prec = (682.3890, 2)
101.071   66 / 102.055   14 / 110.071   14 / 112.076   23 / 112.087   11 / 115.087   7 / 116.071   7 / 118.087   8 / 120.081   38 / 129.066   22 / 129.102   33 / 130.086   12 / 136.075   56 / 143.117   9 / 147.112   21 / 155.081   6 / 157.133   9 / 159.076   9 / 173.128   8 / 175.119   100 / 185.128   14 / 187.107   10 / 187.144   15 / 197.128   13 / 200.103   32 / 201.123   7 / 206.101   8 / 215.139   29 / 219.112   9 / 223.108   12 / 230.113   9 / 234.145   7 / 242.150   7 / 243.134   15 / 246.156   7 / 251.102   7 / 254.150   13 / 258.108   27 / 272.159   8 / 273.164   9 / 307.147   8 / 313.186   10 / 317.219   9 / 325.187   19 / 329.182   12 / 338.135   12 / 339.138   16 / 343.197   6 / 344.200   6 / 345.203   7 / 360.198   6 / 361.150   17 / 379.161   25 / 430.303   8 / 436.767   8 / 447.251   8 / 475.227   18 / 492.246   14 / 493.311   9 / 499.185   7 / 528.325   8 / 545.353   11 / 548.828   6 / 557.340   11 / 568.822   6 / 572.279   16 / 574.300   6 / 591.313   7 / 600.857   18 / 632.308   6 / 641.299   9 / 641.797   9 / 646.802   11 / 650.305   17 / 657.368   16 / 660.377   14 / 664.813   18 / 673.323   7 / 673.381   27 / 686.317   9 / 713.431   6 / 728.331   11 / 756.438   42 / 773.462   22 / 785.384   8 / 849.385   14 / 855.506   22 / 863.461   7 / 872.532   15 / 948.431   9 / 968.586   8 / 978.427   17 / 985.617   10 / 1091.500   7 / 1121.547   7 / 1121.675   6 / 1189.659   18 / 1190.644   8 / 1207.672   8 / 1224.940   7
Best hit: YSQLVVETIRR
Match confidence: very high
Modifications: none
Error: +1.1 ppm
Matched intensity: 41%
Bond coverage: 7 of 10
Protein match: Histone H1.10 (H1-10, Q92522)
Peak identities: Imm-Q (101.071); Imm-E (102.055); Imm-R-NH3 (112.087); Imm-Y (136.075); y1 (175.119); a2 (223.108); b2 (251.102); internal SQL (329.182); b3-H2O (361.150); b3 (379.161); y7²⁺ (436.767); b4 (492.246); y8²⁺ (493.311); y4-NH3 (528.325); y4 (545.353); y9-NH3²⁺ (548.828); y9²⁺ (557.340); b5 (591.313); y10²⁺ (600.857); y5-NH3 (657.368); precursor-H2O²⁺ (673.381); y6-NH3 (756.438); y6 (773.462); y7-NH3 (855.506); y7 (872.532); y8-NH3 (968.586); y8 (985.617); b10 (1189.659)

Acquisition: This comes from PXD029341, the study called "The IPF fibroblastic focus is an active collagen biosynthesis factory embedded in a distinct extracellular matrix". The biological material was derived from Homo sapiens. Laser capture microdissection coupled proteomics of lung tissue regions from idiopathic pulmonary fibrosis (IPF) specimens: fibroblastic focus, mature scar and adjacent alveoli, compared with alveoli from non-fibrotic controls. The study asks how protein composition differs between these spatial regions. Experimental condition: material: lung tissue, laser capture microdissected; clinical group: non-fibrotic control. Enzymatic digestion was performed using trypsin. The peptide ions were fragmented by HCD; the mass spectrometer was Q Exactive HF.